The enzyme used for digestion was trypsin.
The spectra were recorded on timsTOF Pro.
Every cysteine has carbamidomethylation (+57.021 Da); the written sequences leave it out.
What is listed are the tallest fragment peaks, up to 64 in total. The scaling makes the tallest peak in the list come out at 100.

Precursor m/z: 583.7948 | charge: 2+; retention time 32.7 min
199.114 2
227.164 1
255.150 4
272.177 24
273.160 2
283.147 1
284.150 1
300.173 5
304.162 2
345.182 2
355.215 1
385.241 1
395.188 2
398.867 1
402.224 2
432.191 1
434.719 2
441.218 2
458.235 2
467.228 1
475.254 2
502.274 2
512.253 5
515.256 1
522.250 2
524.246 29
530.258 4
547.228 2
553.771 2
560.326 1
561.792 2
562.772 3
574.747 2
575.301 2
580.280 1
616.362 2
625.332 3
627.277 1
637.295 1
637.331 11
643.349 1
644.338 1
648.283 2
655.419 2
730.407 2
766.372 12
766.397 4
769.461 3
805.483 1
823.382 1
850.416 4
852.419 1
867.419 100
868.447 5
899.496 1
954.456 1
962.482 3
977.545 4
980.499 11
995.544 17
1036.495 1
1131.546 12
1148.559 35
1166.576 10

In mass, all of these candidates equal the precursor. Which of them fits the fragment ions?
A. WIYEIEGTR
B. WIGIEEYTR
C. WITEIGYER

C; WITEIGYER.

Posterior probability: 99%
Peak assignments:
304.162	y2
467.228	y3
524.246	y4
637.331	y5
766.372	y6
867.419	y7
980.499	y8
300.173	b2
530.258	b4
643.349	b5
962.482	y8-H2O
512.253	b4-H2O
625.332	b5-H2O
272.177	a2